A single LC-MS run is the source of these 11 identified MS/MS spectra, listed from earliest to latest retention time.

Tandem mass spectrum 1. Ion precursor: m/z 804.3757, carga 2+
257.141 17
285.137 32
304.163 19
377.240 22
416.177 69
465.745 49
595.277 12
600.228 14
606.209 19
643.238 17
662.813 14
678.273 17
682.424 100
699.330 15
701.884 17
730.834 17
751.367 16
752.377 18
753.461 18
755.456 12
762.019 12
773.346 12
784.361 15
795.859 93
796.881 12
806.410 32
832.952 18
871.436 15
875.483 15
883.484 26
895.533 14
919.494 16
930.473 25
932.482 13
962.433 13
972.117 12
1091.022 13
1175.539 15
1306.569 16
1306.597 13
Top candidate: FHMFDVGGQREER
Probability: 0.99
Runners-up: n/a
PTMs: none; Theoretical neutral mass: 1606.7311 Da; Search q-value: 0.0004; Observed mass: 1606.737 Da; Order not shown by the fragments: F4-D5, V6-R10, E12-R13
Peak identities:
257.141 17 [a2]
285.137 32 [b2]
304.163 19 [y2]
377.240 22 [?]
416.177 69 [b3]
465.745 49 [y8^2]
595.277 12 [?]
600.228 14 [?]
606.209 19 [?]
643.238 17 [?]
662.813 14 [?]
678.273 17 [b5]
682.424 100 [?]
699.330 15 [?]
701.884 17 [?]
730.834 17 [y12^2]
751.367 16 [?]
752.377 18 [?]
753.461 18 [?]
755.456 12 [?]
762.019 12 [?]
773.346 12 [?]
784.361 15 [?]
795.859 93 [p-17^2]
796.881 12 [?]
806.410 32 [?]
832.952 18 [?]
871.436 15 [?]
875.483 15 [?]
883.484 26 [?]
895.533 14 [?]
919.494 16 [?]
930.473 25 [y8]
932.482 13 [?]
962.433 13 [?]
972.117 12 [?]
1091.022 13 [?]
1175.539 15 [b10]
1306.569 16 [?]
1306.597 13 [y11-17]

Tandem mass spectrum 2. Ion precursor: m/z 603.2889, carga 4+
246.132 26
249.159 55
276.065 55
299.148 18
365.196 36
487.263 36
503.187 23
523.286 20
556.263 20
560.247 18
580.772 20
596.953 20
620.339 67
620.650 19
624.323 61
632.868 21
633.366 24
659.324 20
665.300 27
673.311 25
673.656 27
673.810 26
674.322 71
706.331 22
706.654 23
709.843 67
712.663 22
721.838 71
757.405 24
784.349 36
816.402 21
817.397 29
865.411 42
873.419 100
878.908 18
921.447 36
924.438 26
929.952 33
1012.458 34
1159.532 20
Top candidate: YLDC[+57.0215]INNVAHVGHC[+57.0215]HPYVNK
Probability: 0.99
Runners-up: n/a
PTMs: carbamidomethylation on C4 and carbamidomethylation on C14; Theoretical neutral mass: 2409.1107 Da; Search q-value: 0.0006; Observed mass: 2409.126 Da; Order not shown by the fragments: Y1-D3, N7-V8, H10-V11, G12-C14, Y17-K20
Peak identities:
246.132 26 [?]
249.159 55 [a2]
276.065 55 [int(DC[+57.0215])]
299.148 18 [?]
365.196 36 [int(AHVG)]
487.263 36 [?]
503.187 23 [?]
523.286 20 [y4]
556.263 20 [y9^2]
560.247 18 [?]
580.772 20 [?]
596.953 20 [?]
620.339 67 [y5]
620.650 19 [?]
624.323 61 [?]
632.868 21 [?]
633.366 24 [?]
659.324 20 [?]
665.300 27 [b5]
673.311 25 [?]
673.656 27 [y17^3]
673.810 26 [?]
674.322 71 [y11^2]
706.331 22 [?]
706.654 23 [?]
709.843 67 [y12^2]
712.663 22 [?]
721.838 71 [?]
757.405 24 [y6]
784.349 36 [?]
816.402 21 [y14^2]
817.397 29 [?]
865.411 42 [?]
873.419 100 [y15^2]
878.908 18 [?]
921.447 36 [y16-17^2]
924.438 26 [?]
929.952 33 [y16^2]
1012.458 34 [?]
1159.532 20 [?]

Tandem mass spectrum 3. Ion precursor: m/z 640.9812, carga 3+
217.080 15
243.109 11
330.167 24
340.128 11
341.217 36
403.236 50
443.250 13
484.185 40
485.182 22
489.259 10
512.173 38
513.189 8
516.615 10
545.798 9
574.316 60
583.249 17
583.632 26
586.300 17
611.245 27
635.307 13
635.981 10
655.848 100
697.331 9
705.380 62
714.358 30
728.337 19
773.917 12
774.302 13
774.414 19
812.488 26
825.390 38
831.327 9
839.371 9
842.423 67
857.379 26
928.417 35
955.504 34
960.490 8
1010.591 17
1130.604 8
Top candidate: GDSDHVYGLGDTIYRPR
Probability: 0.99
Runners-up: n/a
PTMs: none; Theoretical neutral mass: 1919.9126 Da; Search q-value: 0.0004; Observed mass: 1919.922 Da; Order not shown by the fragments: G1-D2, S3-D4, G10-D11, T12-R15, P16-R17
Peak identities:
217.080 15 [int(DT)]
243.109 11 [?]
330.167 24 [int(DTI)]
340.128 11 [int(SDH)]
341.217 36 [?]
403.236 50 [y6^2]
443.250 13 [?]
484.185 40 [?]
485.182 22 [?]
489.259 10 [y8^2]
512.173 38 [b5]
513.189 8 [?]
516.615 10 [?]
545.798 9 [y9^2]
574.316 60 [y10^2]
583.249 17 [a6]
583.632 26 [y15^3]
586.300 17 [?]
611.245 27 [b6]
635.307 13 [p-17^3]
635.981 10 [?]
655.848 100 [y11^2]
697.331 9 [?]
705.380 62 [y12^2]
714.358 30 [?]
728.337 19 [?]
773.917 12 [y13^2]
774.302 13 [b7]
774.414 19 [y13^2 M+1]
812.488 26 [?]
825.390 38 [b15^2]
831.327 9 [b8]
839.371 9 [?]
842.423 67 [?]
857.379 26 [?]
928.417 35 [?]
955.504 34 [?]
960.490 8 [y8-17]
1010.591 17 [?]
1130.604 8 [y10-17]

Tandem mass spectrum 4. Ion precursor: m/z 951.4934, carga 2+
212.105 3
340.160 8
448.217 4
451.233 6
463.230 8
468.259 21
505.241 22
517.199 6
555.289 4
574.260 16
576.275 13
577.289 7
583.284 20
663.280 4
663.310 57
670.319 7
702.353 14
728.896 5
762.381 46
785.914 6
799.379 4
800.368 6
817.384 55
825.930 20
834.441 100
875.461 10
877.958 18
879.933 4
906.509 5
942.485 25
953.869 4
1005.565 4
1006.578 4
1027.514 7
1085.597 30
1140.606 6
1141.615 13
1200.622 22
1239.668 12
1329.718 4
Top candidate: FSPNQKDPLIVSAGWDK
Probability: 0.99
Runners-up: n/a
PTMs: none; Theoretical neutral mass: 1900.9683 Da; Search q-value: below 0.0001; Observed mass: 1900.972 Da; Order not shown by the fragments: P8-L9, W15-K17
Peak identities:
212.105 3 [int(PN)]
340.160 8 [int(PNQ)]
448.217 4 [y3]
451.233 6 [?]
463.230 8 [?]
468.259 21 [int(PNQK)]
505.241 22 [y4]
517.199 6 [?]
555.289 4 [?]
574.260 16 [b5]
576.275 13 [y5]
577.289 7 [?]
583.284 20 [int(PNQKD)]
663.280 4 [?]
663.310 57 [y6]
670.319 7 [?]
702.353 14 [b6]
728.896 5 [y13^2]
762.381 46 [y7]
785.914 6 [y14^2]
799.379 4 [b7-18]
800.368 6 [b7-17]
817.384 55 [b7]
825.930 20 [y15-17^2]
834.441 100 [y15^2]
875.461 10 [y8]
877.958 18 [y16^2]
879.933 4 [?]
906.509 5 [?]
942.485 25 [p-18^2]
953.869 4 [?]
1005.565 4 [?]
1006.578 4 [?]
1027.514 7 [b9]
1085.597 30 [y10]
1140.606 6 [b10]
1141.615 13 [?]
1200.622 22 [y11]
1239.668 12 [b11]
1329.718 4 [?]

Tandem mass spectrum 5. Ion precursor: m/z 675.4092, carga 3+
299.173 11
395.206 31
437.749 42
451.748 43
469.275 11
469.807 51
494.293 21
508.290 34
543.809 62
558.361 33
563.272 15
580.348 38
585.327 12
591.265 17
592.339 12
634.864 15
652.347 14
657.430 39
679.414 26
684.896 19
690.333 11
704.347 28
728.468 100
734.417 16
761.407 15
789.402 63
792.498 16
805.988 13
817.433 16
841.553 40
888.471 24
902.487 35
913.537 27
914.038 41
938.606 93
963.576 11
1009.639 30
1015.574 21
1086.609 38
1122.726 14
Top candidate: VVSQHTHLLAPIAVQAVLK
Probability: 0.99
Runners-up: n/a
PTMs: none; Theoretical neutral mass: 2023.1942 Da; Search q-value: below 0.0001; Observed mass: 2023.206 Da; Order not shown by the fragments: H5-T6, Q15-K19
Peak identities:
299.173 11 [int(AVQ)]
395.206 31 [b7^2]
437.749 42 [?]
451.748 43 [b8^2]
469.275 11 [?]
469.807 51 [y9^2]
494.293 21 [?]
508.290 34 [b9^2]
543.809 62 [b10^2]
558.361 33 [y5]
563.272 15 [?]
580.348 38 [y16^3]
585.327 12 [?]
591.265 17 [?]
592.339 12 [b11^2]
634.864 15 [?]
652.347 14 [b6]
657.430 39 [y6]
679.414 26 [?]
684.896 19 [?]
690.333 11 [?]
704.347 28 [?]
728.468 100 [y7]
734.417 16 [?]
761.407 15 [a7]
789.402 63 [b7]
792.498 16 [?]
805.988 13 [y15^2]
817.433 16 [?]
841.553 40 [y8]
888.471 24 [?]
902.487 35 [b8]
913.537 27 [y17^2]
914.038 41 [y17^2 M+1]
938.606 93 [y9]
963.576 11 [?]
1009.639 30 [y10]
1015.574 21 [b9]
1086.609 38 [b10]
1122.726 14 [y11]

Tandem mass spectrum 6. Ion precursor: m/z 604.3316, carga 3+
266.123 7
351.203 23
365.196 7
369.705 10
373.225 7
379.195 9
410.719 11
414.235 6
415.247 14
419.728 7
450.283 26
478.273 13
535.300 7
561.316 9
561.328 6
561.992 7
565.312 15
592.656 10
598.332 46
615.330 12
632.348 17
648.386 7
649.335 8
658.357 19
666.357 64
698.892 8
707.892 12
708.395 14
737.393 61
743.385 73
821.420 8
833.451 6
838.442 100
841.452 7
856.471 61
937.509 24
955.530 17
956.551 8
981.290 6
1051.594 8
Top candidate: EPGIVHQLVTATDKFR
Probability: 0.99
Runners-up: n/a
PTMs: none; Theoretical neutral mass: 1809.9737 Da; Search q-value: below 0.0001; Observed mass: 1809.973 Da; Order not shown by the fragments: P2-I4, H6-L8, K14-R16
Peak identities:
266.123 7 [int(HQ)]
351.203 23 [?]
365.196 7 [int(VHQ)]
369.705 10 [?]
373.225 7 [?]
379.195 9 [b4-18]
410.719 11 [y7-18^2]
414.235 6 [?]
415.247 14 [?]
419.728 7 [y7^2]
450.283 26 [y3]
478.273 13 [?]
535.300 7 [?]
561.316 9 [y15^3]
561.328 6 [?]
561.992 7 [?]
565.312 15 [y4]
592.656 10 [?]
598.332 46 [p-18^3]
615.330 12 [b6-18]
632.348 17 [int(PGIVHQ)]
648.386 7 [?]
649.335 8 [y5-17]
658.357 19 [y11^2]
666.357 64 [y5]
698.892 8 [y12-18^2]
707.892 12 [y12^2]
708.395 14 [y12^2 M+1]
737.393 61 [y6]
743.385 73 [b7-18]
821.420 8 [y7-17]
833.451 6 [?]
838.442 100 [y7]
841.452 7 [?]
856.471 61 [b8-18]
937.509 24 [y8]
955.530 17 [b9-18]
956.551 8 [?]
981.290 6 [?]
1051.594 8 [?]

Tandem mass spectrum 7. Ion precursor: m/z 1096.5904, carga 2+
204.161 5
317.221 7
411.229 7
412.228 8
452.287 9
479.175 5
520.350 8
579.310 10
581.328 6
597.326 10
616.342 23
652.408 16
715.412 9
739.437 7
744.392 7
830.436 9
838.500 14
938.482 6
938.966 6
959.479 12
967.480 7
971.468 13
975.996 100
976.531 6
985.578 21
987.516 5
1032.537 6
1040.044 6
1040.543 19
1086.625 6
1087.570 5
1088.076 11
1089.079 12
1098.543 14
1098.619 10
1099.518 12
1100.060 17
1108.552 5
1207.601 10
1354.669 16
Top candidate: IKPVVDSVFTFDEVNNAIGK
Probability: 0.99
Runners-up: n/a
PTMs: none; Theoretical neutral mass: 2191.1525 Da; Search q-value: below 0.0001; Observed mass: 2191.166 Da; Order not shown by the fragments: P3-D6, D12-E13, N15-A17, I18-K20
Peak identities:
204.161 5 [?]
317.221 7 [y3]
411.229 7 [int(PVVD)]
412.228 8 [?]
452.287 9 [?]
479.175 5 [?]
520.350 8 [b5-17]
579.310 10 [?]
581.328 6 [?]
597.326 10 [int(PVVDSV)]
616.342 23 [y6]
652.408 16 [b6]
715.412 9 [y7]
739.437 7 [b7]
744.392 7 [?]
830.436 9 [?]
838.500 14 [b8]
938.482 6 [b17^2]
938.966 6 [?]
959.479 12 [y9]
967.480 7 [y18-17^2]
971.468 13 [?]
975.996 100 [y18^2]
976.531 6 [?]
985.578 21 [b9]
987.516 5 [?]
1032.537 6 [?]
1040.044 6 [y19^2]
1040.543 19 [?]
1086.625 6 [b10]
1087.570 5 [?]
1088.076 11 [p-17^2]
1089.079 12 [?]
1098.543 14 [?]
1098.619 10 [?]
1099.518 12 [?]
1100.060 17 [?]
1108.552 5 [?]
1207.601 10 [y11]
1354.669 16 [y12]

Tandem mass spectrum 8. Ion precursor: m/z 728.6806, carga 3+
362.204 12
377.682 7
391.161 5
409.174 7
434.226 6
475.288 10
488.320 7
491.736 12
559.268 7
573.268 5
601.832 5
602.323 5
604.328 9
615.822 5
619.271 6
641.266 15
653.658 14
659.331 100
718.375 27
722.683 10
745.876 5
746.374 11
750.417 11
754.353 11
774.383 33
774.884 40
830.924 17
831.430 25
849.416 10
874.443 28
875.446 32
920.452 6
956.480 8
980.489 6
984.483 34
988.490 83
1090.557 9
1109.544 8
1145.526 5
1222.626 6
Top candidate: SEGYSLGFNNDHLFDILSR
Probability: 0.90
Runners-up: n/a
PTMs: none; Theoretical neutral mass: 2183.0283 Da; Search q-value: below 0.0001; Observed mass: 2183.020 Da; Order not shown by the fragments: S1-E2, G3-Y4, F8-L13, F14-D15, I16-R19
Peak identities:
362.204 12 [?]
377.682 7 [?]
391.161 5 [?]
409.174 7 [?]
434.226 6 [?]
475.288 10 [?]
488.320 7 [y4]
491.736 12 [?]
559.268 7 [?]
573.268 5 [?]
601.832 5 [?]
602.323 5 [?]
604.328 9 [?]
615.822 5 [?]
619.271 6 [b6-18]
641.266 15 [?]
653.658 14 [?]
659.331 100 [?]
718.375 27 [?]
722.683 10 [p-18^3]
745.876 5 [y12^2]
746.374 11 [?]
750.417 11 [y6]
754.353 11 [?]
774.383 33 [y13^2]
774.884 40 [y13^2 M+1]
830.924 17 [y14^2]
831.430 25 [y14^2 M+1]
849.416 10 [?]
874.443 28 [y15^2]
875.446 32 [?]
920.452 6 [?]
956.480 8 [?]
980.489 6 [?]
984.483 34 [y17^2]
988.490 83 [?]
1090.557 9 [?]
1109.544 8 [?]
1145.526 5 [?]
1222.626 6 [?]

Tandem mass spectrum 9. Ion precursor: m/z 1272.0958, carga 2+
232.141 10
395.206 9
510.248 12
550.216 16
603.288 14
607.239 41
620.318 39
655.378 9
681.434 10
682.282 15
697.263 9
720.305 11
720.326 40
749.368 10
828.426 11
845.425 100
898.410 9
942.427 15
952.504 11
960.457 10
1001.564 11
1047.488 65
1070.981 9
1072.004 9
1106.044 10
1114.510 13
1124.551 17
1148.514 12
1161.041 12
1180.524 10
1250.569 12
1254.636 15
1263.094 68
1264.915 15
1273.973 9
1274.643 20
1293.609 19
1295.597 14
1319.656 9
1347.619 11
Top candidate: QPPEDGIMSELLWSDPQPQYGR
Probability: 0.90
Runners-up: n/a
PTMs: none; Theoretical neutral mass: 2542.1798 Da; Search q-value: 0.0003; Observed mass: 2542.177 Da; Order not shown by the fragments: Q1-W13, P16-Q17, P18-Q19, G21-R22
Peak identities:
232.141 10 [y2]
395.206 9 [y3]
510.248 12 [?]
550.216 16 [b5-17]
603.288 14 [y5-17]
607.239 41 [b6-17]
620.318 39 [y5]
655.378 9 [?]
681.434 10 [?]
682.282 15 [?]
697.263 9 [?]
720.305 11 [?]
720.326 40 [b7-17]
749.368 10 [?]
828.426 11 [?]
845.425 100 [y7]
898.410 9 [?]
942.427 15 [?]
952.504 11 [?]
960.457 10 [y8]
1001.564 11 [?]
1047.488 65 [y9]
1070.981 9 [?]
1072.004 9 [?]
1106.044 10 [?]
1114.510 13 [?]
1124.551 17 [?]
1148.514 12 [?]
1161.041 12 [?]
1180.524 10 [b11-17]
1250.569 12 [?]
1254.636 15 [?]
1263.094 68 [p-18^2]
1264.915 15 [?]
1273.973 9 [?]
1274.643 20 [?]
1293.609 19 [b12-17]
1295.597 14 [?]
1319.656 9 [?]
1347.619 11 [?]

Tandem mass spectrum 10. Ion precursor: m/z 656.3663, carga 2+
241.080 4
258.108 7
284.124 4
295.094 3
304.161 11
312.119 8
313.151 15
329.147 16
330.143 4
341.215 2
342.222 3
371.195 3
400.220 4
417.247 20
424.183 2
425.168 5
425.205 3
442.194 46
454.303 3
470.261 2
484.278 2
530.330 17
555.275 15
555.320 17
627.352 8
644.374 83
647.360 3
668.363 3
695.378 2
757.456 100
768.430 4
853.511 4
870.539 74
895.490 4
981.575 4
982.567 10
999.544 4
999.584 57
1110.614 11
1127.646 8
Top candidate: [+42.0106]-AAQELINILER
Probability: 0.99
Runners-up: n/a
PTMs: acetylation on the N-terminus; Theoretical neutral mass: 1310.7194 Da; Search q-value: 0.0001; Observed mass: 1310.718 Da; Order not shown by the fragments: A1-A2, E10-R11
Peak identities:
241.080 4 [?]
258.108 7 [int(QE)]
284.124 4 [?]
295.094 3 [?]
304.161 11 [y2]
312.119 8 [?]
313.151 15 [b3]
329.147 16 [int(AQE)]
330.143 4 [?]
341.215 2 [?]
342.222 3 [?]
371.195 3 [int(QEL)]
400.220 4 [y3-17]
417.247 20 [y3]
424.183 2 [b4-18]
425.168 5 [b4-17]
425.205 3 [?]
442.194 46 [b4]
454.303 3 [int(LINI)]
470.261 2 [int(ELIN)]
484.278 2 [int(QELI)]
530.330 17 [y4]
555.275 15 [b5]
555.320 17 [y9-18^2]
627.352 8 [y5-17]
644.374 83 [y5]
647.360 3 [p-18^2]
668.363 3 [b6]
695.378 2 [?]
757.456 100 [y6]
768.430 4 [?]
853.511 4 [y7-17]
870.539 74 [y7]
895.490 4 [b8]
981.575 4 [y8-18]
982.567 10 [y8-17]
999.544 4 [?]
999.584 57 [y8]
1110.614 11 [y9-17]
1127.646 8 [y9]

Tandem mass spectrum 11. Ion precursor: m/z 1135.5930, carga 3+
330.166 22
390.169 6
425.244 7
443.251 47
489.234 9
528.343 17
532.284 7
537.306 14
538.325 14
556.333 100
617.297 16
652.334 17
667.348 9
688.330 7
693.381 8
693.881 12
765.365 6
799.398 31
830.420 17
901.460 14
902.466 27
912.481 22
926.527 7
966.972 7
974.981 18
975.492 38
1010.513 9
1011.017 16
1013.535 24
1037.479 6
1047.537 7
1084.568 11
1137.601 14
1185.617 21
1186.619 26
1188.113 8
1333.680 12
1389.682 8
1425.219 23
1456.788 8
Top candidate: SLELLPSSVSSTLAAPYEVQFTATLFDNLYK
Probability: 0.90
Runners-up: n/a
PTMs: none; Theoretical neutral mass: 3403.7439 Da; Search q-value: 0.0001; Observed mass: 3403.757 Da; Order not shown by the fragments: S1-E3, P6-V9, S11-A14, P16-F21, A23-T24, N28-K31
Peak identities:
330.166 22 [b3]
390.169 6 [int(PYE)]
425.244 7 [b4-18]
443.251 47 [b4]
489.234 9 [int(PYEV)]
528.343 17 [a5]
532.284 7 [?]
537.306 14 [y4]
538.325 14 [b5-18]
556.333 100 [b5]
617.297 16 [int(PYEVQ)]
652.334 17 [y5]
667.348 9 [?]
688.330 7 [?]
693.381 8 [?]
693.881 12 [?]
765.365 6 [?]
799.398 31 [y6]
830.420 17 [?]
901.460 14 [?]
902.466 27 [?]
912.481 22 [y7]
926.527 7 [b9]
966.972 7 [?]
974.981 18 [y16^2]
975.492 38 [y16^2 M+1]
1010.513 9 [y17^2]
1011.017 16 [y17^2 M+1]
1013.535 24 [b10]
1037.479 6 [?]
1047.537 7 [?]
1084.568 11 [y9]
1137.601 14 [?]
1185.617 21 [y10]
1186.619 26 [y10 M+1]
1188.113 8 [y21-17^2]
1333.680 12 [?]
1389.682 8 [?]
1425.219 23 [y26^2]
1456.788 8 [b15]

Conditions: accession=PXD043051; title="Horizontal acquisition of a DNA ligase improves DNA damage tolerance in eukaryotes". Material from Adineta vaga was analysed. Sample details: material: whole animal soluble protein extract. The digest was prepared with trypsin. Analysis was carried out on timsTOF Pro.